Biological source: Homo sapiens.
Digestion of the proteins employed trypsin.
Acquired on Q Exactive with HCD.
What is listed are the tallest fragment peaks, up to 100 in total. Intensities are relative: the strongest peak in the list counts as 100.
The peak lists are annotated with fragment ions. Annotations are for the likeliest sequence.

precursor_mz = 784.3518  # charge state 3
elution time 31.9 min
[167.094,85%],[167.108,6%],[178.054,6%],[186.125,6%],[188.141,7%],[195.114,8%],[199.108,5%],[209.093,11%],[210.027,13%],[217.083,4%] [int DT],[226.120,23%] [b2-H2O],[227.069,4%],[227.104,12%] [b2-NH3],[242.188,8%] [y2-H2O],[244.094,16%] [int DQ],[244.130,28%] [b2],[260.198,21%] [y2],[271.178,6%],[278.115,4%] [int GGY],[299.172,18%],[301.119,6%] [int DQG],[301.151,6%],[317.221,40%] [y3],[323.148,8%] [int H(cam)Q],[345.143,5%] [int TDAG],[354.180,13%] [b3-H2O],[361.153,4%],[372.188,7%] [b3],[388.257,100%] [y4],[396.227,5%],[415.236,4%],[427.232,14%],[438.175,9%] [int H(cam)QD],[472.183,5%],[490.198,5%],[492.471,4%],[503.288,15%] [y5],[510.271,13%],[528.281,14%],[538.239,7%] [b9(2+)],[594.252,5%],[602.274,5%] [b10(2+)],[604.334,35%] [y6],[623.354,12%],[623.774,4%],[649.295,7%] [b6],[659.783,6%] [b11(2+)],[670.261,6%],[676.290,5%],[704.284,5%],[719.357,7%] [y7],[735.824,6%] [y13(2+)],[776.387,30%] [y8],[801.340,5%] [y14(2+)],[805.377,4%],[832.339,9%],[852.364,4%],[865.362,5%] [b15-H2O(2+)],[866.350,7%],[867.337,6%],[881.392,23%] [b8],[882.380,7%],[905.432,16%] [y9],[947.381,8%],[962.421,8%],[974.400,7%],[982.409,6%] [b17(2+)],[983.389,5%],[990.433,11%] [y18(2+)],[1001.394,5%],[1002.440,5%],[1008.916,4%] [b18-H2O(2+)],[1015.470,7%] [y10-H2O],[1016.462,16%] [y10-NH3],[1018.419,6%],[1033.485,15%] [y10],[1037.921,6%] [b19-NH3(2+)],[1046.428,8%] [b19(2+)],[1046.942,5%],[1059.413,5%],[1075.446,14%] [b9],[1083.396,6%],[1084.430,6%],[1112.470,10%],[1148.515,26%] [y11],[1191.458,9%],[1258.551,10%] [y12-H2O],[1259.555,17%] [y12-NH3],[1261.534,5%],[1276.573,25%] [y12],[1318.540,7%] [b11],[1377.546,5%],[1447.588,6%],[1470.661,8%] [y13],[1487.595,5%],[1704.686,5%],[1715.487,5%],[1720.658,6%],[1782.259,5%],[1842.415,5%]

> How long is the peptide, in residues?
The peptide is 21 residues long.

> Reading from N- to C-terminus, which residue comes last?
K, that is, lysine.

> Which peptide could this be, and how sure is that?
KDQGGYTMH(cam)QDQEGDTDAGLK (0.90)